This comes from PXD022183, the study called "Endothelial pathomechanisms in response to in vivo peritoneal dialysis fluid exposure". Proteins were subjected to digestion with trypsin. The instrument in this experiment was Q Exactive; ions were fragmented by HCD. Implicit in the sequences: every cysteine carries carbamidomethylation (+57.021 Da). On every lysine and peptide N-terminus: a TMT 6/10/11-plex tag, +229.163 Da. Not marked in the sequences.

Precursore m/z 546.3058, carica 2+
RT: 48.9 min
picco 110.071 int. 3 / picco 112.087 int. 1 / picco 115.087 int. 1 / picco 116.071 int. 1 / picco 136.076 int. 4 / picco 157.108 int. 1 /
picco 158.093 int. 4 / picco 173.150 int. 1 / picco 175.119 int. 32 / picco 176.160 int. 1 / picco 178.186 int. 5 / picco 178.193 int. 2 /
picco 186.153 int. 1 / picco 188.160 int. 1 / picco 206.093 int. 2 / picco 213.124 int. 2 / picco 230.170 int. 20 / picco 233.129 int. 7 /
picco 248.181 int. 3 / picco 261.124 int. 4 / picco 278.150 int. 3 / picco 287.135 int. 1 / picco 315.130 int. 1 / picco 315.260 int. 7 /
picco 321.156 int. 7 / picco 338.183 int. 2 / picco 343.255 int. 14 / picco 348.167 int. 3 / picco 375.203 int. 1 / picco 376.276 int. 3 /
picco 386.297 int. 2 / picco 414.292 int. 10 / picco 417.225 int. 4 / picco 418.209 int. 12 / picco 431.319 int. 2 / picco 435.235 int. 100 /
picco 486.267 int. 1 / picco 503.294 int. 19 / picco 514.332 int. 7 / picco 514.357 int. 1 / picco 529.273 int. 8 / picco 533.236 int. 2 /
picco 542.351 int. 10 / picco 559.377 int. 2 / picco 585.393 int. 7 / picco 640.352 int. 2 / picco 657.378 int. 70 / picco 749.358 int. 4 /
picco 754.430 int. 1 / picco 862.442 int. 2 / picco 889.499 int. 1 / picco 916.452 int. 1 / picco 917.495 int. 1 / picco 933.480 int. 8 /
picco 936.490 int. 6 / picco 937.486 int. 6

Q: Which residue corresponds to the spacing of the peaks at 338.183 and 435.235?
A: Taking the difference yields 97.052, in agreement with proline (P), residue mass 97.053.

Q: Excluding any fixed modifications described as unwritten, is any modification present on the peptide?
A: Negative.

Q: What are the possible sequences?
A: LAQDPYR
Reliability: near certain, 99%

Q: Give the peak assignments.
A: immonium R-NH3 = 112.087, immonium Y = 136.076, y(1)-H2O = 157.108, y(1)-NH3 = 158.093, y(1) = 175.119, tag ion = 230.170, int PY-CO = 233.129, int PY = 261.124, int AQD = 315.130, a(1) = 315.260, y(2)-NH3 = 321.156, y(2) = 338.183, b(1) = 343.255, a(2) = 386.297, b(2) = 414.292, y(3)-H2O = 417.225, y(3)-NH3 = 418.209, y(3) = 435.235, a(3) = 514.357, y(4)-NH3 = 533.236, b(3) = 542.351, b(4)-NH3 = 640.352, b(4) = 657.378, y(6) = 749.358, b(5) = 754.430, a(6) = 889.499, b(6) = 917.495

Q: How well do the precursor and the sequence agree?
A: m/z calculated: 546.3060. Resulting error: -0.3 ppm.